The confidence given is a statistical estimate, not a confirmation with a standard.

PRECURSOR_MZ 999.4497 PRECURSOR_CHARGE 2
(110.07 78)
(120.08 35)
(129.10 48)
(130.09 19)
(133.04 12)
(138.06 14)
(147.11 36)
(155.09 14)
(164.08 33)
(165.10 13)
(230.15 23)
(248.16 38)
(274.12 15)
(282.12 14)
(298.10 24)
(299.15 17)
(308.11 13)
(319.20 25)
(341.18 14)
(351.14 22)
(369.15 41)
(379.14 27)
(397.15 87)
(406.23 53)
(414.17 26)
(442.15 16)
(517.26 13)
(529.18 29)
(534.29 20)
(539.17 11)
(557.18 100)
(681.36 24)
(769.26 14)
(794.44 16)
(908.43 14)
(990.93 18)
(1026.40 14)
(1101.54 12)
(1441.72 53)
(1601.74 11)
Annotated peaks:
147.11  y1 +K
248.16  y2 +T
319.20  y3 +A
406.23  y4 +S
534.29  y5 +Q
681.36  y6 +F
794.44  y7 +L
1101.54  y9 +FC[Carbamidomethyl]
1441.72  y12 +PDK
1601.74  y13 +C[Carbamidomethyl]
397.15  b4
557.18  b5 +C[Carbamidomethyl]
769.26  b7 +PD
129.10  y1-H2O
130.09  y1-NH3
230.15  y2-H2O
517.26  y5-NH3
379.14  b4-H2O
539.17  b5-H2O
1026.40  b9-H2O
369.15  a4
529.18  a5
990.93  prec-NH3^2
274.12  internal-C[Carbamidomethyl]L
282.12  internal-GSH
298.10  internal-HC[Carbamidomethyl]
308.11  internal-FC[Carbamidomethyl]
341.18  internal-PDK
442.15  internal-GSHC[Carbamidomethyl]
110.07  immonium H
120.08  immonium F
133.04  immonium C(cam)
Sequence: N[Deamidated]GSHC[Carbamidomethyl]PDKFC[Carbamidomethyl]LFQSATK
ID confidence: 98%
PTMs: deamidation on N1, carbamidomethylation on C5 and carbamidomethylation on C10; Elemental formula: C85H128N24O28S2; Calculated mass: 1996.8771 Da; Error: +3.9 ppm; Matched intensity: 86%; Bonds covered: 11 of 16; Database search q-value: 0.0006; Precursor neutral mass: 1996.885 Da; Order taken from the database: N1-H4, P6-D7, F9-C10

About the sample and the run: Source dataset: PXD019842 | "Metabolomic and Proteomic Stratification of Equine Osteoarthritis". Sample species: Equus caballus. Experimental condition: material: synovial fluid; extract: native (no depletion). Enzyme: trypsin. Acquisition instrument: Q Exactive.